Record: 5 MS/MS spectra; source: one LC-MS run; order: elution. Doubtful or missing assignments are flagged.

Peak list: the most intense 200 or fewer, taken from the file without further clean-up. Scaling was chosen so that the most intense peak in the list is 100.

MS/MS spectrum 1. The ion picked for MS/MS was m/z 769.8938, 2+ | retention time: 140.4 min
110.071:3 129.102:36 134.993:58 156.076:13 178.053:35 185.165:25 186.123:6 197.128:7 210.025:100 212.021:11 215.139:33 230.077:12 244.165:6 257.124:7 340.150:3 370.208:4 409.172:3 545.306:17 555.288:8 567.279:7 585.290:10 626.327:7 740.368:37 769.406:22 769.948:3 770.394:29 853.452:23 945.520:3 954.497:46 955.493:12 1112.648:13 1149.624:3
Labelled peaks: [(954.497, "y9"), (740.368, "y7"), (215.139, "a2"), (853.452, "y8"), (156.076, "y1"), (955.493, "y9 isotope"), (585.290, "b5"), (555.288, "y5"), (257.124, "y2"), (626.327, "y6"), (567.279, "b5-H2O"), (370.208, "y3"), (110.071, "immonium H"), (340.150, "b3-H2O")]
Best candidate: EIDNLTINAGQLTH
Chance of being right: 85%
Other contenders: EIDNLTLNAGQLTH [15%]

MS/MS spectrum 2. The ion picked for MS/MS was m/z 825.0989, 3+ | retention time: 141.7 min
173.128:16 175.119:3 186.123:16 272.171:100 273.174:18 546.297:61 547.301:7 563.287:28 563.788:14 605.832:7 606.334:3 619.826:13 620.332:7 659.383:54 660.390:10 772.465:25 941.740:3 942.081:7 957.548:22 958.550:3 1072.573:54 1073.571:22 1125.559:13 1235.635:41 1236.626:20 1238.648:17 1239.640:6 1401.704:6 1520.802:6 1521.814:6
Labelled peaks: [(546.297, "y5"), (659.383, "y6"), (1072.573, "y10"), (1235.635, "y11"), (563.287, "b10^2+"), (772.465, "y7"), (1073.571, "y10 isotope"), (957.548, "y9"), (1238.648, "b11"), (186.123, "b2"), (563.788, "b10^2+ isotope"), (1125.559, "b10"), (619.826, "b11^2+"), (660.390, "y6 isotope"), (547.301, "y5 isotope"), (620.332, "b11^2+ isotope"), (1239.640, "b11 isotope"), (1401.704, "b12"), (958.550, "y9 isotope"), (175.119, "y1")]
Best candidate: GKLFVEHGQEIYN(+0.98)GQIIGLNSR
Chance of being right: 40%
Other contenders: none

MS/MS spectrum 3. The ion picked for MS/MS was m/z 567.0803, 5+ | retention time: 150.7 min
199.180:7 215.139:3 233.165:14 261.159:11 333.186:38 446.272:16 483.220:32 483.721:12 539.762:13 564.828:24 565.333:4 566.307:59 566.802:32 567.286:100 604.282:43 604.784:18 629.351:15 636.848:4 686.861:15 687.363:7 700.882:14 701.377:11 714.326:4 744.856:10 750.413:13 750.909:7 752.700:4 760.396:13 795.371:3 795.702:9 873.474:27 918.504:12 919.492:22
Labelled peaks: [(604.282, "b10^2+"), (333.186, "y3"), (483.220, "b8^2+"), (564.828, "y11^2+"), (604.784, "b10^2+ isotope"), (446.272, "y4"), (686.861, "y13^2+"), (629.351, "y12^2+"), (539.762, "b9^2+"), (483.721, "b8^2+ isotope"), (795.702, "b21^3+ isotope"), (687.363, "y13^2+ isotope"), (565.333, "y11^2+ isotope"), (714.326, "b6"), (795.371, "b21^3+")]
Best candidate: GRFESHHNIEYSDEALRAAAELASR with an M+2 precursor
Chance of being right: 90%
Other contenders: none

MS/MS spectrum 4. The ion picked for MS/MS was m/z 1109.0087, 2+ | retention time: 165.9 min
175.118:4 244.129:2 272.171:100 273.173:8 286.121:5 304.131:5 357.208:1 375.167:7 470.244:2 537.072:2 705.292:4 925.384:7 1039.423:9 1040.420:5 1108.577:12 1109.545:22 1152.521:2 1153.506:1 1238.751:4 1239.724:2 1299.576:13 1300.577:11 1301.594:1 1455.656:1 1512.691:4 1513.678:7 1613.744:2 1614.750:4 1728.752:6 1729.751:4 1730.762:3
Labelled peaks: [(272.171, "y2"), (1299.576, "y11"), (1300.577, "y11 isotope"), (1039.423, "y9"), (273.173, "y2 isotope"), (925.384, "y8"), (375.167, "b4"), (1728.752, "y16"), (304.131, "b3"), (286.121, "b3-H2O"), (1040.420, "y9 isotope"), (1512.691, "y14"), (705.292, "y6"), (1614.750, "y15 isotope"), (175.118, "y1"), (1729.751, "y16 isotope"), (1730.762, "y16 2nd isotope"), (1613.744, "y15"), (1152.521, "y10"), (470.244, "b5-H2O"), (244.129, "internal TAA"), (1455.656, "y13")]
Best candidate: MTAALDTGGVFINGYC(+57.02)ASDPR with an M+1 precursor
Chance of being right: 99%
Other contenders: none

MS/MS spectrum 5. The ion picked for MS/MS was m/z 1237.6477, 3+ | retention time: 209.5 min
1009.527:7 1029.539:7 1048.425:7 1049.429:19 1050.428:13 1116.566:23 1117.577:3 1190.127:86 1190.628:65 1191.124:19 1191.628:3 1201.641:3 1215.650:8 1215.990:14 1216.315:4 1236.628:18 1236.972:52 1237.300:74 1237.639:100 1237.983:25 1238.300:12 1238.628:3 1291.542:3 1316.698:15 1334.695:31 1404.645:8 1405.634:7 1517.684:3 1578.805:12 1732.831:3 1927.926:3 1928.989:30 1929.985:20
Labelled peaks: [(1237.639, "precursor^3+ 2nd isotope"), (1190.127, "y24-H2O^2+"), (1237.300, "precursor^3+ isotope"), (1190.628, "y24-H2O^2+ isotope"), (1236.972, "precursor^3+"), (1237.983, "precursor^3+ 3rd isotope"), (1116.566, "y13"), (1191.124, "y24-H2O^2+ 2nd isotope"), (1316.698, "y15"), (1578.805, "y17"), (1215.650, "y14"), (1029.539, "y12"), (1009.527, "b17^2+"), (1117.577, "y13 isotope"), (1191.628, "y24-H2O^2+ 3rd isotope")]
Best candidate: M(+15.99)VVRQPLELTESVEKFDIYVTVSGGGVSGQAGAIR with an M+2 precursor
Chance of being right: 55%
Other contenders: M(+15.99)VVRQPLELTESTEKFDIYVTVSGGGVSGQAGAIR [5%]

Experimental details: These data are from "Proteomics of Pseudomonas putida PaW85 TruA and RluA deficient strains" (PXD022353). Sampled organism(s): Pseudomonas putida KT2440. The sample: strain: PaW85 (KT2440 isogenic); material: whole cells; genotype: rluA deletion; medium: M9 glucose + casamino acids; time: mid-log phase. Proteins were cut into peptides with trypsin. The data come from LTQ Orbitrap XL.